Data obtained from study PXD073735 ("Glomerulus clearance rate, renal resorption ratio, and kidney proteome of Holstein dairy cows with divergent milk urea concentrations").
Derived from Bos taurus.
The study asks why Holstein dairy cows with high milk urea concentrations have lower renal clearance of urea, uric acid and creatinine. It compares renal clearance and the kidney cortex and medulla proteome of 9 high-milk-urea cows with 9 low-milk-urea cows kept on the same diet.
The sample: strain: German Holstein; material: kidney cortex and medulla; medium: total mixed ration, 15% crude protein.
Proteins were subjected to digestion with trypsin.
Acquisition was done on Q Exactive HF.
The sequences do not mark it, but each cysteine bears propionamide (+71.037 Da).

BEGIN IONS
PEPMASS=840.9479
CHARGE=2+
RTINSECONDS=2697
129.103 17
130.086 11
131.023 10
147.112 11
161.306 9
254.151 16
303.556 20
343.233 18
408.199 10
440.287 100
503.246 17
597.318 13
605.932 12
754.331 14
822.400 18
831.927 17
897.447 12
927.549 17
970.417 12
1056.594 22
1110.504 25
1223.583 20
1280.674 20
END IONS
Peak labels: 129.103 y1-H2O, 130.086 y1-NH3, 147.112 y1, 254.151 b3-H2O, 343.233 y3, 440.287 y4, 597.318 y11 2+, 754.331 b7, 831.927 p-H2O 2+, 927.549 y9, 1056.594 y10, 1110.504 b11-H2O, 1223.583 b12-H2O, 1280.674 y12
Proposed sequence: ATVESHESSVTLPPVK (confidence 90%)
Calculated mass: 1679.8730 Da
Precursor mass error: +4.9 ppm
Neutral mass: 1679.881 Da
Residues the ladder does not order: A1-E4, S8-L12, P14-V15